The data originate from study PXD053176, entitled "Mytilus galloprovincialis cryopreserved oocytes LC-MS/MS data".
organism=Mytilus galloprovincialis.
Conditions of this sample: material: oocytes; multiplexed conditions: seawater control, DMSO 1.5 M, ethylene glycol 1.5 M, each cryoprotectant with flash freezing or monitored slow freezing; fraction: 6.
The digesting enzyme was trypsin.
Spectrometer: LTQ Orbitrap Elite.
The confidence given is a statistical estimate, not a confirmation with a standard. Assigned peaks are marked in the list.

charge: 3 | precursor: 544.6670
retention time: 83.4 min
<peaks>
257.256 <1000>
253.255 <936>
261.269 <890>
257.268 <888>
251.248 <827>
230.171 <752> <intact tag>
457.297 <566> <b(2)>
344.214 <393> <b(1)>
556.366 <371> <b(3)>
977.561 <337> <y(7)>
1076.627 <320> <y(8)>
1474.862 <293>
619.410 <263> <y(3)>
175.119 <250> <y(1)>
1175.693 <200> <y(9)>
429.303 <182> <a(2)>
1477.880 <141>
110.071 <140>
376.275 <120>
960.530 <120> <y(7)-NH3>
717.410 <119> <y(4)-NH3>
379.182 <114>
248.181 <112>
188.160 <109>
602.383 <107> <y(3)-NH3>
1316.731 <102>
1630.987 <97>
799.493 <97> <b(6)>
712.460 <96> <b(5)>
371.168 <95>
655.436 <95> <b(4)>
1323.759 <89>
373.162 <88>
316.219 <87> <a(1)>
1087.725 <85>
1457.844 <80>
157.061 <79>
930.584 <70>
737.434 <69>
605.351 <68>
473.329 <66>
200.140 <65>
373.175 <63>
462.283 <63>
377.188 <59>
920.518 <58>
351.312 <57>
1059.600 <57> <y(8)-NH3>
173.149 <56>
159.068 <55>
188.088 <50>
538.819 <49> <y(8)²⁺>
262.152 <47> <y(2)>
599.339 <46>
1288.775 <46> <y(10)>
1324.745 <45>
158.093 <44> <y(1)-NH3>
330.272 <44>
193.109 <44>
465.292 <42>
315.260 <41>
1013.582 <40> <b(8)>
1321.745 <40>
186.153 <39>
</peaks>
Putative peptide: (tmt)-NIVVGSVDK(tmt)SR
How sure: firm
Molecular formula: C65[13C]8H128N18[15N]2O21
Monoisotopic mass: 1630.9772 Da
Intensity explained: 38%
Cleavages seen: 9 of 10